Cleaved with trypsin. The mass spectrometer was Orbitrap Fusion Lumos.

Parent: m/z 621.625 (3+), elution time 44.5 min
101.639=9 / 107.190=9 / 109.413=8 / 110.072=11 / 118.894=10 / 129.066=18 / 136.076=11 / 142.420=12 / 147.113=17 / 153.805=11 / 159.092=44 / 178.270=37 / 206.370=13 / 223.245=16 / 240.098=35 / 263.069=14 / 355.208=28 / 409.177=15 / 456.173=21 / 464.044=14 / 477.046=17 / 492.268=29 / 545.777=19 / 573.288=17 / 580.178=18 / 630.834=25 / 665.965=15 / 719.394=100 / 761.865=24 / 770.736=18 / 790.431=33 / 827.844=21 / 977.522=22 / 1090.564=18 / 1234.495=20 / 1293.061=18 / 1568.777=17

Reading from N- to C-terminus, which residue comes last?
Lysine (K).

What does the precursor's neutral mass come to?
Multiplying (m/z − 1.00728) by 3 gives a neutral mass of 1861.853 Da.

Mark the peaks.
y1+: 147.113
y3+: 355.208
y4+: 492.268
y7+: 719.394
y8+: 790.431
y10+: 1090.564
y10++: 545.777
y12++: 630.834
y14++: 761.865
b2+: 240.098
b4+: 456.173
internal AG: 129.066
internal DM(ox): 263.069
imm H: 110.072
imm W: 159.092

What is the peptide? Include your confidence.
(pyro)-QQTDM(ox)AVNWAGGLHHAK
Probability correct: 99%

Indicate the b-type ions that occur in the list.
b2 and b4.

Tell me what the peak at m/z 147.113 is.
Ion: y1+. m/z: 147.113. Corresponds to the last residue (K), charge 1+.

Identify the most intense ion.
m/z 719.394 is assigned as y7+, that is, the last 7 residues (GGLHHAK), charge 1+.

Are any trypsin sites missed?
It has none.